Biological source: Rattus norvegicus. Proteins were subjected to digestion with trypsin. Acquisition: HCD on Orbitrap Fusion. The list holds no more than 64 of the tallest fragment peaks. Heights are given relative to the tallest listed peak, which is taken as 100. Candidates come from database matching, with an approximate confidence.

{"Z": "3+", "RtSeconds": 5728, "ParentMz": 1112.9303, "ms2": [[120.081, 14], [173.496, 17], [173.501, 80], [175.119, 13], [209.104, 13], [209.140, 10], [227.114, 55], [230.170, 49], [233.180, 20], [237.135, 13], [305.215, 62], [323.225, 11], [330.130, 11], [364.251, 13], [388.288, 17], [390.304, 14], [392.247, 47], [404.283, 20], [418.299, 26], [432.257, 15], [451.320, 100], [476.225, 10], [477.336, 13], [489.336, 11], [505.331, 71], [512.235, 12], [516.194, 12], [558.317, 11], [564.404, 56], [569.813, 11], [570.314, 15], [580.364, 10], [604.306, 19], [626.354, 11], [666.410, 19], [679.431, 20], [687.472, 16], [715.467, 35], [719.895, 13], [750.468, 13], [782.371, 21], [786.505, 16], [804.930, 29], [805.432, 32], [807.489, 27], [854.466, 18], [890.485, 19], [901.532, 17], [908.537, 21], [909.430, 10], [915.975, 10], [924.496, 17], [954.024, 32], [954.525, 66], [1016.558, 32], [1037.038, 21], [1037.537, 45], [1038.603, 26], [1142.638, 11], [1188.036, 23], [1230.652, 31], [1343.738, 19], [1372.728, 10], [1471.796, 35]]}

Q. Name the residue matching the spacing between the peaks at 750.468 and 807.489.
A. The gap comes to 57.021. The residue that fits is glycine (G), residue mass 57.021.

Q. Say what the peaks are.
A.
451.320: y1+
505.331: b2+
305.215: tag ion
564.404: y2+
392.247: b1+
715.467: b4+
1471.796: b11+
805.432: b12++ M+1
1016.558: b7+
1230.652: b9+
804.930: b12++
807.489: y5+
908.537: y6+
679.431: y3+
1343.738: b10+
854.466: b13++
901.532: b6+
924.496: b15-H2O++
786.505: b5+
687.472: a4+
120.081: Imm-F
364.251: a1+
477.336: a2+
750.468: y4+
237.135: int HV
512.235: int PLADD
1142.638: y8+
330.130: int DDV
209.140: int HV-CO
1372.728: y10+

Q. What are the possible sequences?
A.
#1 [+304.2071]-SLPLADDVDLQHVASVTESFTGADLK[+304.2071]: confident, 99%

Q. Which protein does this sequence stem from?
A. Peroxisomal ATPase PEX1 (Pex1, D3ZZB2), residues 1023 to 1048.

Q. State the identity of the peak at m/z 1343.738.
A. m/z: 1343.738 | Ion: b10+ | Description: the first 10 residues (SLPLADDVDL), charge 1+

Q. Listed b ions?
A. b1, b2, b4, b5, b6, b7, b9, b10, b11, b12 and b13.